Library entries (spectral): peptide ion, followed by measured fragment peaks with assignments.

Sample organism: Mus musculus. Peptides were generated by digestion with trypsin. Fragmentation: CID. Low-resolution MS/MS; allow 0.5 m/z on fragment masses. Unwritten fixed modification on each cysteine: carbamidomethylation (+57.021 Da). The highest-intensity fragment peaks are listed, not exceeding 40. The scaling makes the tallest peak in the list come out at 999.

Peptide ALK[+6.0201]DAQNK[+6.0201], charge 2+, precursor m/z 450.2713
135.16 <149> y1-H2O
157.07 <105> a2
175.22 <137>
183.18 <159>
189.12 <345>
227.16 <97>
329.11 <149>
337.14 <264>
349.88 <127>
358.28 <339> y6²⁺
384.38 <199>
388.73 <153>
393.16 <109>
398.24 <616>
410.51 <121>
414.74 <158> y7²⁺
415.52 <117>
420.18 <192>
423.77 <156>
427.92 <97>
429.06 <253>
432.38 <593>
433.32 <302>
434.33 <143>
438.19 <102>
441.18 <851> prec-H2O²⁺
441.90 <999>
443.93 <247>
466.23 <201> y4
581.24 <475> y5
582.36 <300>
613.28 <194>
636.46 <165>
638.28 <100>
652.32 <98>
712.24 <313>
715.38 <227> y6
716.42 <98> y6+i
748.35 <125>
766.34 <183>
Match confidence: high

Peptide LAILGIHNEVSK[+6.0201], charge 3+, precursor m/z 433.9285
157.14 <85> a2
171.09 <37>
185.12 <184> b2
199.15 <32>
215.24 <30>
298.22 <48> b3
302.48 <27>
339.42 <29>
340.06 <77>
349.09 <185>
356.09 <37>
398.55 <94>
399.22 <29>
410.22 <30>
416.00 <104>
416.84 <33>
419.70 <40>
421.32 <43>
425.05 <57>
428.18 <60>
445.23 <71> y8²⁺
500.96 <36>
501.92 <152> y9²⁺
537.61 <36>
543.85 <33>
549.84 <39>
551.23 <62>
557.62 <44>
558.49 <999> y10²⁺
559.56 <62>
572.54 <27>
594.04 <345> y11²⁺
594.93 <63>
625.32 <85>
639.45 <39>
640.31 <34>
641.36 <34>
696.52 <31>
697.35 <61>
719.53 <30>
Match confidence: high

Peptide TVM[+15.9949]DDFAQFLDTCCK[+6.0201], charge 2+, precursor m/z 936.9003
313.18 <165> y2
473.22 <158> y3
497.06 <144>
574.23 <523> y4
604.38 <207>
689.26 <988> y5
690.34 <299> y5+i
707.31 <147> b6-H2O
708.18 <153>
726.25 <202>
778.36 <230> b7-H2O
779.46 <168>
796.46 <229> b7
802.32 <695> y6
823.36 <189>
824.63 <281>
829.48 <185>
830.42 <232>
835.25 <202>
836.98 <502> y13²⁺
906.35 <141> b8-H2O
949.40 <999> y7
950.38 <411> y7+i
962.83 <190>
973.73 <305>
1053.57 <302>
1060.48 <215> y8-NH3
1071.42 <344> b9
1072.54 <199> b9+i
1077.54 <535> y8
1148.53 <320> y9
1149.56 <426>
1150.48 <140>
1166.60 <214> b10-H2O
1184.49 <349> b10
1295.54 <141> y10
1297.52 <201>
1299.56 <330> b11
1301.48 <144>
1461.37 <163>
Match confidence: high